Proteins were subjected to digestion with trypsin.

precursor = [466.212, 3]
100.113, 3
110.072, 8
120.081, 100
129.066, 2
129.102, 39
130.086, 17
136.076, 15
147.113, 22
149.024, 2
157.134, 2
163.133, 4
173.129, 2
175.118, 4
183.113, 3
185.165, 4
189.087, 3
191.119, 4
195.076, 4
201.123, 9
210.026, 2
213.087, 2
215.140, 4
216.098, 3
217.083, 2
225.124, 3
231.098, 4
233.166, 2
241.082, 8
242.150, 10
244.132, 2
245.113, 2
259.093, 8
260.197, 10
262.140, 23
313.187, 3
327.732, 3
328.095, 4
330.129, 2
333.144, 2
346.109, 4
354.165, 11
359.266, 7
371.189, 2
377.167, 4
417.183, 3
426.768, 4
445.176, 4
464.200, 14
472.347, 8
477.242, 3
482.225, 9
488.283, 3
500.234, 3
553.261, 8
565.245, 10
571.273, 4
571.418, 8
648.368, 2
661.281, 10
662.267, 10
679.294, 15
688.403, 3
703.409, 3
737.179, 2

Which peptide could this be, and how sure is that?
{"EELQAFNTSDDK": "near certain, 99%"}

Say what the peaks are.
{"120.08": "imm. F", "129.10": "y1-H2O", "130.09": "y1-NH3", "147.11": "y1", "189.09": "y3²⁺", "216.10": "internal NT", "231.10": "a2", "241.08": "b2-H2O", "242.15": "internal LQ", "244.13": "y2-H2O", "245.11": "y2-NH3", "259.09": "b2", "262.14": "y2", "313.19": "internal LQA", "354.17": "b3-H2O", "377.17": "y3", "464.20": "y4", "482.23": "b4-H2O", "500.23": "b4", "553.26": "b5-H2O", "565.25": "y5", "571.27": "b5", "661.28": "y6-H2O", "662.27": "y6-NH3", "679.29": "y6"}

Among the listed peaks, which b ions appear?
b2, b4 and b5.

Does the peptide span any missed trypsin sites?
No, none.

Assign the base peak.
The identity of the m/z 120.081 peak is imm. F: the immonium ion of phenylalanine.